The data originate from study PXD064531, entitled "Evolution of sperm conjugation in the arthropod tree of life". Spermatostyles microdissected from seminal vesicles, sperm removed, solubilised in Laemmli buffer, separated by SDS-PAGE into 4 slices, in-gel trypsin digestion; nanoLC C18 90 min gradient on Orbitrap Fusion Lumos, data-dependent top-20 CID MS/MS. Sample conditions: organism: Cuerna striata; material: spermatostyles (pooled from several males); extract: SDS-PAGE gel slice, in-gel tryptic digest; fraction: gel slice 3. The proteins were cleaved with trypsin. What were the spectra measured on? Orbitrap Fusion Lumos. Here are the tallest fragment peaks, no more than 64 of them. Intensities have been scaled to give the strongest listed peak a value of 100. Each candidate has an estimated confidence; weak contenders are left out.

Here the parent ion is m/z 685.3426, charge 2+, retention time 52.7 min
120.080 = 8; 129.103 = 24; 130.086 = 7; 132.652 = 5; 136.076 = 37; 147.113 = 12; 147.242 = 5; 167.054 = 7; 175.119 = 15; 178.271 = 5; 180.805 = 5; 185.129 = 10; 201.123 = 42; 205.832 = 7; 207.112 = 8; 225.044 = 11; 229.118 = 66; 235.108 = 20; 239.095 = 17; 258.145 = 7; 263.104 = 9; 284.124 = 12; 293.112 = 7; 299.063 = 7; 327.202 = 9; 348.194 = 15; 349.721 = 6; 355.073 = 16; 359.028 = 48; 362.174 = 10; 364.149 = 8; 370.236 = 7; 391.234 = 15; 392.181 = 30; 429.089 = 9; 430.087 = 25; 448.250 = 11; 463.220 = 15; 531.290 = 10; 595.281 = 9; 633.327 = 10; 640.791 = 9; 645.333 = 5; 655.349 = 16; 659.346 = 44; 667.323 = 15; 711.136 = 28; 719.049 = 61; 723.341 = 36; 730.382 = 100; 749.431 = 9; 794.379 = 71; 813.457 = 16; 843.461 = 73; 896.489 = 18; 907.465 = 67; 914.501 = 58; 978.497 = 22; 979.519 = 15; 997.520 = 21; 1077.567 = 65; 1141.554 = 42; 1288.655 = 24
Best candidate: VEYALAQM[Oxidation]TTAR
Conf.: firm, 99%
Modifications: oxidation on M8
Calculated monoisotopic mass: 1368.6708 Da
Mass error: -0.1 ppm
Explained intensity: 60%
Bond coverage: 8 of 11
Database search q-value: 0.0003
Neutral mass: 1368.671 Da
Order not shown by the fragments: V1-E2, T9-A11
Identified fragments: 136.076: imm. Y, 175.119: y_1, 201.123: a_2, 229.118: b_2, 348.194: int(YAL), 362.174: y_6++, 364.149: int(EYA), 392.181: b_3, 448.250: y_4, 463.220: b_4, 531.290: y_5-CH4SO, 595.281: y_5, 659.346: y_6-CH4SO, 723.341: y_6, 730.382: y_7-CH4SO, 794.379: y_7, 843.461: y_8-CH4SO, 907.465: y_8, 914.501: y_9-CH4SO, 978.497: y_9, 1077.567: y_10-CH4SO, 1141.554: y_10